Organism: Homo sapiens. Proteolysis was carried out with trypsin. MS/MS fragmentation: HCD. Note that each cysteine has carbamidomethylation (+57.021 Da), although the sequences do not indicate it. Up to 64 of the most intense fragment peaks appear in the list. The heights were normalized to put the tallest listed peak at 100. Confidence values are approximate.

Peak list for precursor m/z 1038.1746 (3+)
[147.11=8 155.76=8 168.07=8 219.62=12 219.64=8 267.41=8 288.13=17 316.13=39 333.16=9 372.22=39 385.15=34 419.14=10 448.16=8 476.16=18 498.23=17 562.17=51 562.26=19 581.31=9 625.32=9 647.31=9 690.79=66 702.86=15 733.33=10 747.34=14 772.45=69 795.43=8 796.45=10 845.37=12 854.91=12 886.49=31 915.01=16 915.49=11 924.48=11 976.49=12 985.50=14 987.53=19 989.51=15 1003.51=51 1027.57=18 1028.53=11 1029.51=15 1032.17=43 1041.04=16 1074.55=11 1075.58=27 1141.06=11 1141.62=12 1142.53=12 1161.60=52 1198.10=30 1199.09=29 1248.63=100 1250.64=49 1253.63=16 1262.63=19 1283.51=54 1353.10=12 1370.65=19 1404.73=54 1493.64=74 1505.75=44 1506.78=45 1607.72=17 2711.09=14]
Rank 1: [+42.0106]-QFCLQNAQHDPLLTGVSSSTNPFRPQK, very likely, 90%
Modifications: acetylation on the N-terminus
Chemical formula: C135H210N40O43S
Bonds covered: 12 of 26
Observed mass: 3111.502 Da
Stretches of unproven order: Q1-Q8, H9-D10, P11-L13, G15-V16, P22-R24, P25-Q26
Ion assignments:
- y1, 147.11
- y3, 372.22
- y6, 772.45
- y7, 886.49
- y8, 987.53
- y9, 1074.55
- y10, 1161.60
- y10^2+, 581.31
- y11, 1248.63
- y13, 1404.73
- y13^2+, 702.86
- y14, 1505.75
- y17^2+, 915.01
- y19^2+, 1041.04
- b14^2+, 854.91
- b17^2+, 976.49
- parent-H2O^3+, 1032.17